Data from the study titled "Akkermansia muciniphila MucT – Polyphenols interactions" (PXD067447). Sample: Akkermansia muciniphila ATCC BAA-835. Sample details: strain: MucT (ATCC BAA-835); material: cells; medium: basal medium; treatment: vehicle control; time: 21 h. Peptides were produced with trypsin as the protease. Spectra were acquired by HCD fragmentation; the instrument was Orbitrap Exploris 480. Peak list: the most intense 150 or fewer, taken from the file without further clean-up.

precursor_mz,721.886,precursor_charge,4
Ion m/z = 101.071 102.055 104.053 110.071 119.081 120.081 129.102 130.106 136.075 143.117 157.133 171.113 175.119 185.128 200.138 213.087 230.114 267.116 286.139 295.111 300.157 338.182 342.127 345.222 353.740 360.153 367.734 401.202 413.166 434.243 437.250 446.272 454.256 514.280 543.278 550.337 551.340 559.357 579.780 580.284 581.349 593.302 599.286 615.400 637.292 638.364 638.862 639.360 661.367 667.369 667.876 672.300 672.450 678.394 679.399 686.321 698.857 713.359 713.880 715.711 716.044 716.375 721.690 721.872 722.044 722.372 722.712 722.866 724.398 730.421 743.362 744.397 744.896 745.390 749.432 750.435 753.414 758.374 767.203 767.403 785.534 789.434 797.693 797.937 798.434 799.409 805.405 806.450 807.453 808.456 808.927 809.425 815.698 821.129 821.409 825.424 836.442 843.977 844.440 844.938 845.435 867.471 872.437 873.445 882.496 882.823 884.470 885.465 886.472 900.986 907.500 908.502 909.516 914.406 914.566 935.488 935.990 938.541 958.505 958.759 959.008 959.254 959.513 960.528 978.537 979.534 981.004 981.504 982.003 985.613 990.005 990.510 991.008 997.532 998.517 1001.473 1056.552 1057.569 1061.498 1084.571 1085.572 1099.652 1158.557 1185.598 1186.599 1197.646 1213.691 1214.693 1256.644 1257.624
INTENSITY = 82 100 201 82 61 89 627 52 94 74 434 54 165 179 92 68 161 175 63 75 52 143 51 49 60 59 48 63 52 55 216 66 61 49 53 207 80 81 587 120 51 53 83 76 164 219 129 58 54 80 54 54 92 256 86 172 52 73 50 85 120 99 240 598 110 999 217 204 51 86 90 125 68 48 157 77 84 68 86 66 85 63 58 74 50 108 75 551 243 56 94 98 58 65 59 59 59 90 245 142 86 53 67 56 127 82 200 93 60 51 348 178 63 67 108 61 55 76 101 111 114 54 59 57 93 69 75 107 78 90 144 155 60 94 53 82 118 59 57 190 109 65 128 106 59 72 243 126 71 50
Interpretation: KKNIHILADQNPDEALSIMDSYLKK
Confidence: 90%
Modifications: none | Monoisotopic mass: 2883.5164 Da | Share of listed intensity explained: 22% | Bond coverage: 12 of 24 | From protein: Thioredoxin domain-containing protein (Amuc_1484, B2UL33) | Taxon: Akkermansia muciniphila
What each peak is:
| m/z | ion |
|---|---|
| 753.414 | y6 |
| 884.470 | y7 |
| 997.532 | y8 |
| 1084.571 | y9 |
| 1197.646 | y10 |
| 805.405 | y14 2+ |
| 1257.624 | y22 2+ |
| 129.102 | b2 2+ |
| 367.734 | b6 2+ |
| 581.349 | b10 2+ |
| 638.364 | b11 2+ |
| 744.397 | b13 2+ |
| 808.927 | b14 2+ |
| 844.440 | b15 2+ |
| 900.986 | b16 2+ |
| 935.488 | b17-H2O 2+ |
| 1057.569 | b19-H2O 2+ |
| 342.127 | int. PDE |
| 413.166 | int. PDEA |
| 101.071 | imm. Q |
| 102.055 | imm. E |
| 104.053 | imm. M |
| 110.071 | imm. H |
| 136.075 | imm. Y |
| 638.862 | b11 2+ 13C |
| 639.360 | b11 2+ 13C2 |
| 744.896 | b13 2+ 13C |
| 809.425 | b14 2+ 13C |
| 844.938 | b15 2+ 13C |
| 845.435 | b15 2+ 13C2 |
| 885.465 | y7 13C |
| 886.472 | y7 13C2 |
| 935.990 | b17-H2O 2+ 13C |
| 1085.572 | y9 13C |
Another precursor seems to contribute: AIDTLKLEGDEATGAQIVYR, charge 3, m/z 721.71; its peaks: y1 175.119, b2 185.128, b3 300.157, y2 338.182, b4 401.202, y3 437.250, y4 550.337, y5 678.394, y6 749.432, y7 806.450, y8 907.500, y9 978.537, b10 1056.552, b11 1185.598, b12 1256.644